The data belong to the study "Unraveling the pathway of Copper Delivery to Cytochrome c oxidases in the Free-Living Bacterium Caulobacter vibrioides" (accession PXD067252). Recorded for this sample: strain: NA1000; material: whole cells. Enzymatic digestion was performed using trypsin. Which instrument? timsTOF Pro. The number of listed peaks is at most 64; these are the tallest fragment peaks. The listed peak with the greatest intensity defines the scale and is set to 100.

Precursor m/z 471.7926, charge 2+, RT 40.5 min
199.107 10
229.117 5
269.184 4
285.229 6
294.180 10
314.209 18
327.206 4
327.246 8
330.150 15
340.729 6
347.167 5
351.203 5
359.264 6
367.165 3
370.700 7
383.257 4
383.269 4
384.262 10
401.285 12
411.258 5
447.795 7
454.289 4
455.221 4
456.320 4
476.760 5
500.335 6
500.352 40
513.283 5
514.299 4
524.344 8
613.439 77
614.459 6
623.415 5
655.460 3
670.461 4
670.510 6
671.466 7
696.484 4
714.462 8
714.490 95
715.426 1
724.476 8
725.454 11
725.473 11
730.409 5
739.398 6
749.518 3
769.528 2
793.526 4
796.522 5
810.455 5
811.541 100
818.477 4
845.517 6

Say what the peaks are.
- 401.285: y3
- 500.352: y4
- 613.439: y5
- 714.490: y6
- 811.541: y7
- 330.150: b3
- 384.262: y3-NH3
- 696.484: y6-H2O
- 793.526: y7-H2O
- 199.107: internal-PT
- 314.209: internal-TLV
- 411.258: internal-PTLV
- 524.344: internal-PTLVL

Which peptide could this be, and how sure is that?
1) MPTLVLLR, probability 99%

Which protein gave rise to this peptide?
2,3-bisphosphoglycerate-dependent phosphoglycerate mutase (gpmA, B8GYN6), residues 1 to 8.

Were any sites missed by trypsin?
Zero missed sites.

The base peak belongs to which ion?
Identity of m/z 811.541: y7 - the last 7 residues (PTLVLLR), charge 1+.

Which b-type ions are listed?
b3.